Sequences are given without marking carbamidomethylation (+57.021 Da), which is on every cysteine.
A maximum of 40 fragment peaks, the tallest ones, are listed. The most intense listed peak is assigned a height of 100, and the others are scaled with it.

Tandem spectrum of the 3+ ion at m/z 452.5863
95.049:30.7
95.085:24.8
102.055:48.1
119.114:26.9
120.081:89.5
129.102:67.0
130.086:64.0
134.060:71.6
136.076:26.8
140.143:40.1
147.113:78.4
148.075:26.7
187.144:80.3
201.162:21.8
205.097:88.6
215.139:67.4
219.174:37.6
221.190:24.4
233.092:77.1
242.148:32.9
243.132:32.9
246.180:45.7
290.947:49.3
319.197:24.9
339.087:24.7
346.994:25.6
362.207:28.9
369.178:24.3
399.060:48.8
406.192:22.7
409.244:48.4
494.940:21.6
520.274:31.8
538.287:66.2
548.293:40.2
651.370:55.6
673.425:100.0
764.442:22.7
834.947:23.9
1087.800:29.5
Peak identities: 120.081 Imm-F | 187.144 a2 | 147.113 y1 | 215.139 b2 | 129.102 y1-H2O | 538.287 y4 | 130.086 y1-NH3 | 651.370 y5 | 409.244 y3 | 102.055 Imm-E | 246.180 y2 | 520.274 y4-H2O | 362.207 b3 | 136.076 Imm-Y
Ranked matches:
#1 TLFTELLEYVK: 99%
PTMs: none
Chemical formula: C65H102N12O19
Calculated mass: 1354.7384 Da
Share of listed intensity explained: 45%
Backbone bonds with an ion: 7 of 10
Measured neutral mass: 1354.737 Da

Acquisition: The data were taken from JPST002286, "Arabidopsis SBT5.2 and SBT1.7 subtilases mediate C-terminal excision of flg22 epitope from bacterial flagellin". Experimental condition: organism: Arabidopsis thaliana; strain: Columbia; material: native 2D gel piece of submerged culture medium; genotype: wild type; medium: B5 liquid medium with 1% sucrose; extract: in-gel Lys-C/trypsin digest. Digestion: trypsin. The mass spectrometer used was Q Exactive, with HCD as the fragmentation method.